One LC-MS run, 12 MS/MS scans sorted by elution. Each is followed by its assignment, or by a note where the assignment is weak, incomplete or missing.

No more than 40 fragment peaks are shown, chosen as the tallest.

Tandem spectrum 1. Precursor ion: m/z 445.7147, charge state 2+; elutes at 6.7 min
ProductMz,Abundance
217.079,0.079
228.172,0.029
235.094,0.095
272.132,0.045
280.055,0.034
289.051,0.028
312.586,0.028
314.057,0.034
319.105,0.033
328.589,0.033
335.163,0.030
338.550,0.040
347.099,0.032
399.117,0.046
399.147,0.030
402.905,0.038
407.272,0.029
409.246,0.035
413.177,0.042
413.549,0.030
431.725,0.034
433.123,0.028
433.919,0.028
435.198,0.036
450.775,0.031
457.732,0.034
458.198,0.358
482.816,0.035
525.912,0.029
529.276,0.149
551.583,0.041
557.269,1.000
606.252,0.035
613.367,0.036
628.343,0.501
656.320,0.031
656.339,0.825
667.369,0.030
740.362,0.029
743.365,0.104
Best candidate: RDGEVVSE (confidence 0.90)
Matched peaks: {"235.094": "y(2)+", "272.132": "b(2)+", "458.198": "b(4)+", "557.269": "b(5)+", "656.339": "b(6)+", "743.365": "b(7)+", "217.079": "y(2)-H2O+", "529.276": "a(5)+", "628.343": "a(6)+"}

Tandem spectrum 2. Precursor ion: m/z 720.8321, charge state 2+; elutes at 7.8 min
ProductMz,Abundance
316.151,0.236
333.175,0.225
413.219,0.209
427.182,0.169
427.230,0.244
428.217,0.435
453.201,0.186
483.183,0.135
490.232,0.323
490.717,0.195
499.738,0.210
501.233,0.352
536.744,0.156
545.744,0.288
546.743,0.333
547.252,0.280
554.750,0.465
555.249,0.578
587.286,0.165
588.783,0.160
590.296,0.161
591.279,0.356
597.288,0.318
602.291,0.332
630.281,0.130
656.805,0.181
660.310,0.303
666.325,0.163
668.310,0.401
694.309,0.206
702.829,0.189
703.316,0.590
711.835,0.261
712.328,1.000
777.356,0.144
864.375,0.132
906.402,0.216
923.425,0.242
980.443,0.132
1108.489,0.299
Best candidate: QTKSYGEEGQLNS (confidence 0.85)
Matched peaks: {"333.175": "y(3)+", "656.805": "y(12)++", "923.425": "b(8)+", "980.443": "b(9)+", "490.717": "b(9)++", "1108.489": "b(10)+", "554.750": "b(10)++", "668.310": "b(12)++", "316.151": "y(3)-NH3+", "501.233": "y(5)-NH3+", "630.281": "y(6)-NH3+", "427.230": "b(4)-H2O+", "428.217": "b(4)-NH3+", "590.296": "b(5)-H2O+", "591.279": "b(5)-NH3+", "777.356": "b(7)-NH3+", "906.402": "b(8)-NH3+", "453.201": "b(8)-H2O++", "545.744": "b(10)-H2O++", "602.291": "b(11)-H2O++", "711.835": "precursor-H2O++", "712.328": "precursor-NH3++", "555.249": "b(10)++ isotope"}

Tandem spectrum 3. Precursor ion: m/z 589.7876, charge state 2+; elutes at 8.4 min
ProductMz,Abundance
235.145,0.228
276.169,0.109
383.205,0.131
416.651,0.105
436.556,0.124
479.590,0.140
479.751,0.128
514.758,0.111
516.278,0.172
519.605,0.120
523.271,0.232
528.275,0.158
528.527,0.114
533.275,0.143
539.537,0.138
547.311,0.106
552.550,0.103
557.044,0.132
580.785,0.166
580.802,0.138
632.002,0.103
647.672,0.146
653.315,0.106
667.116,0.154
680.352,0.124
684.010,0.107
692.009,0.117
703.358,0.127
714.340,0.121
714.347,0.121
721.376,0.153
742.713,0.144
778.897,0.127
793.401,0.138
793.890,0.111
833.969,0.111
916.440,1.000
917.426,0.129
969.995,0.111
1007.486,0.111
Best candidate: YVTTSTRTYS (confidence 0.70)
Matched peaks: {"714.340": "y(6)+", "916.440": "y(8)+", "653.315": "b(6)+", "235.145": "a(2)+", "580.785": "precursor-H2O++"}

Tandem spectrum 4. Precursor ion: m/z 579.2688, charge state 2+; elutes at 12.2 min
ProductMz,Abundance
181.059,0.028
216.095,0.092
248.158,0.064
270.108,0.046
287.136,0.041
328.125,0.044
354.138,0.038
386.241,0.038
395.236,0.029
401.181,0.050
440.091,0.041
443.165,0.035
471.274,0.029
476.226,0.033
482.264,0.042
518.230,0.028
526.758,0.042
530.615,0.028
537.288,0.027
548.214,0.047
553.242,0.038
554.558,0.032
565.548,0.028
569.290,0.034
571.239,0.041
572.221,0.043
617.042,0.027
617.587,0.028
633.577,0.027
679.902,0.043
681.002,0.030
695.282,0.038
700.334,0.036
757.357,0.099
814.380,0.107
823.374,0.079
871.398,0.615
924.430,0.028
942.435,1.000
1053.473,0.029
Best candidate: SQAGGGMSSFKT (confidence 0.99)
Matched peaks: {"248.158": "y(2)+", "395.236": "y(3)+", "482.264": "y(4)+", "569.290": "y(5)+", "700.334": "y(6)+", "757.357": "y(7)+", "814.380": "y(8)+", "871.398": "y(9)+", "942.435": "y(10)+", "216.095": "b(2)+", "287.136": "b(3)+", "401.181": "b(5)+", "924.430": "y(10)-H2O+", "1053.473": "y(11)-NH3+", "270.108": "b(3)-NH3+", "571.239": "b(7)-H2O+", "572.221": "b(7)-NH3+"}

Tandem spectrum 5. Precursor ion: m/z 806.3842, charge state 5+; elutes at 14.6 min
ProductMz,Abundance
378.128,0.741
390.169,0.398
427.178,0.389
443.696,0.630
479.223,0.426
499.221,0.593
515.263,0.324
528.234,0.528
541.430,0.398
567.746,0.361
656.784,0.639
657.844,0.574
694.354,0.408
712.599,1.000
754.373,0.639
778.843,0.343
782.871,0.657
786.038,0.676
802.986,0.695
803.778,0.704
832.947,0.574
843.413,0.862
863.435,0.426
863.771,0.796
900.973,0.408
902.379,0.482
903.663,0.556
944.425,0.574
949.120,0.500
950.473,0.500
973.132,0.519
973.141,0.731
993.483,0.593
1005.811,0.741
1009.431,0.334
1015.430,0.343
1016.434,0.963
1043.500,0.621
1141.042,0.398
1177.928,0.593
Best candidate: not identified

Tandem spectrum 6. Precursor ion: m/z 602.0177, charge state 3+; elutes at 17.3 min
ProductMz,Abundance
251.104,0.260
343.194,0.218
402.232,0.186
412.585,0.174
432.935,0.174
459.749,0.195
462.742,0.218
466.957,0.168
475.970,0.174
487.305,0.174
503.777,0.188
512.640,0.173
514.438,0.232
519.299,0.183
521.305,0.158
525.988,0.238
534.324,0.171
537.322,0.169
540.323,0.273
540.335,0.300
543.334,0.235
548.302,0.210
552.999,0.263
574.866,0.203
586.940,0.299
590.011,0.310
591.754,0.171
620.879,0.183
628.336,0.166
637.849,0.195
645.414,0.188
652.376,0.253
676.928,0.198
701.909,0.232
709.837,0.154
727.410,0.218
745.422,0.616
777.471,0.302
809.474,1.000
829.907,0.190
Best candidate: SVKSPLLIRKTQTTTM (confidence 0.90)
Matched peaks: {"251.104": "y(2)+", "701.909": "y(12)++", "745.422": "y(13)++", "809.474": "y(14)++", "402.232": "b(4)+", "777.471": "b(14)++"}

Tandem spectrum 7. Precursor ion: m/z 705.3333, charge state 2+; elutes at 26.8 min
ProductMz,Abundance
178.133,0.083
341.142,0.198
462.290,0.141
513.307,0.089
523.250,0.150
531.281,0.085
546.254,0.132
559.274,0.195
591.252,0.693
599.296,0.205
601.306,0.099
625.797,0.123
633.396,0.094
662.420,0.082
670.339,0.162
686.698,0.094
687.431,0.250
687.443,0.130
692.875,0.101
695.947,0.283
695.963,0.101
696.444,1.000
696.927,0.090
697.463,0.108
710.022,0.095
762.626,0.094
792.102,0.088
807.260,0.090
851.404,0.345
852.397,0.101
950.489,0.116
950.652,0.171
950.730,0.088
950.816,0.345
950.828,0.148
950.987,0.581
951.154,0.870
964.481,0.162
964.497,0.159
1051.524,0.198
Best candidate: AASESLFISNHAY (confidence 0.85)
Matched peaks: {"591.252": "y(5)+", "851.404": "y(7)+", "964.481": "y(8)+", "1051.524": "y(9)+", "559.274": "b(6)+", "625.797": "y(11)-NH3++", "341.142": "b(4)-H2O+", "531.281": "a(6)+"}

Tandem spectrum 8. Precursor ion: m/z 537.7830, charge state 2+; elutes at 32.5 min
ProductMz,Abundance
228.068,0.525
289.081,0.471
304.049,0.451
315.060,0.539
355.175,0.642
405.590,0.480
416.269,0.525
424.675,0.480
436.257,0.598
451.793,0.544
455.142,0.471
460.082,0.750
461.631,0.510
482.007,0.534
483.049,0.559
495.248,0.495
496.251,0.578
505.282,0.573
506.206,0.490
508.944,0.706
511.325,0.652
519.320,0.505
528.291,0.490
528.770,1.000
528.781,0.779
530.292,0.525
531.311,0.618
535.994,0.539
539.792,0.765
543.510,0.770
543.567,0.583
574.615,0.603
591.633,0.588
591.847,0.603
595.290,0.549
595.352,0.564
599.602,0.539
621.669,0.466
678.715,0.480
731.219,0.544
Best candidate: no peptide assigned

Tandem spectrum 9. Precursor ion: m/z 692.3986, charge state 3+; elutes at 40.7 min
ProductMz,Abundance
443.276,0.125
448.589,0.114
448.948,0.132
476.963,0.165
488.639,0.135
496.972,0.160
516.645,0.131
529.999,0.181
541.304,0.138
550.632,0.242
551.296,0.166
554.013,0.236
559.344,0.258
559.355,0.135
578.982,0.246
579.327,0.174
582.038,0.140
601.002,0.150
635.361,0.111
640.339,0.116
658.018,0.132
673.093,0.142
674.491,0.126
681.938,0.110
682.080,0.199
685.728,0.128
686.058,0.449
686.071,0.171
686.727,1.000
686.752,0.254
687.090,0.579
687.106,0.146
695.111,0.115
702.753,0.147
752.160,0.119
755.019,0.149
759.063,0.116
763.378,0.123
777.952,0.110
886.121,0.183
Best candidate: not identified

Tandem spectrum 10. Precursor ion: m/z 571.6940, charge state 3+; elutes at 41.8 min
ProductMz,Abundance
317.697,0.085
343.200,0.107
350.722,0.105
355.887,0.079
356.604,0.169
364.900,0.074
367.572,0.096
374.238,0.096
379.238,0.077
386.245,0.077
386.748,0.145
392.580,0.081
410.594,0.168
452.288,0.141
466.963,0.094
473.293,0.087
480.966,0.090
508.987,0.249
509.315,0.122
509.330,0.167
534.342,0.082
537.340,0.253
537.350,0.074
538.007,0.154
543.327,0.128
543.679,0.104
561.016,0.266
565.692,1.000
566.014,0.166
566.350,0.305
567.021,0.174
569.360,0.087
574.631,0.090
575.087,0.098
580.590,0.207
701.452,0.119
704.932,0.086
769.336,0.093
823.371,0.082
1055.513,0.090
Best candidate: unknown

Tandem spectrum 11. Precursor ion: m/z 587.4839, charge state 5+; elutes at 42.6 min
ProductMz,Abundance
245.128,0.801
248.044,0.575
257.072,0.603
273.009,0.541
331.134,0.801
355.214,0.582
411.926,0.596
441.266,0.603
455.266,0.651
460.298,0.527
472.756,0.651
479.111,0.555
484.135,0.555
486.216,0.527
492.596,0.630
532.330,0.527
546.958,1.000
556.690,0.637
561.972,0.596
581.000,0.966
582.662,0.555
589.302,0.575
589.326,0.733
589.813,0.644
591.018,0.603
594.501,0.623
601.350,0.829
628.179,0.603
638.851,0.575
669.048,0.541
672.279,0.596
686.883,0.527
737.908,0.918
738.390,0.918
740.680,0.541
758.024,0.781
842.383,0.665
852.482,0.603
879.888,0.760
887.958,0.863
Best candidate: no reliable match

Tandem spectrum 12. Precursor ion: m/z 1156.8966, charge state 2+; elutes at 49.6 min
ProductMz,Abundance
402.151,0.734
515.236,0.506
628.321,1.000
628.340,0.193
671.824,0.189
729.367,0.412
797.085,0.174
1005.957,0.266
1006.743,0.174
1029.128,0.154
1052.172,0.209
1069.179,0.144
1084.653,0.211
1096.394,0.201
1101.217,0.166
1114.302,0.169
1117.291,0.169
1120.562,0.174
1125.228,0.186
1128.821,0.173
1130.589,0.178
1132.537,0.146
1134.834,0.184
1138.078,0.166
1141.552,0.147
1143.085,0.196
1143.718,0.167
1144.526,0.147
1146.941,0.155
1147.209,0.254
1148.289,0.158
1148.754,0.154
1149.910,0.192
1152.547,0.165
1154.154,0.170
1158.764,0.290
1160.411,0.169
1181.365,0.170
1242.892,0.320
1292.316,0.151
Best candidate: not identified

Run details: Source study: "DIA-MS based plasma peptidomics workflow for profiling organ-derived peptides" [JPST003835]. The specimen is from Mus musculus. Sample details: material: muscle; extract: endogenous peptide extract. The peptides were analyzed without enzymatic digestion. The spectra were recorded on timsTOF HT.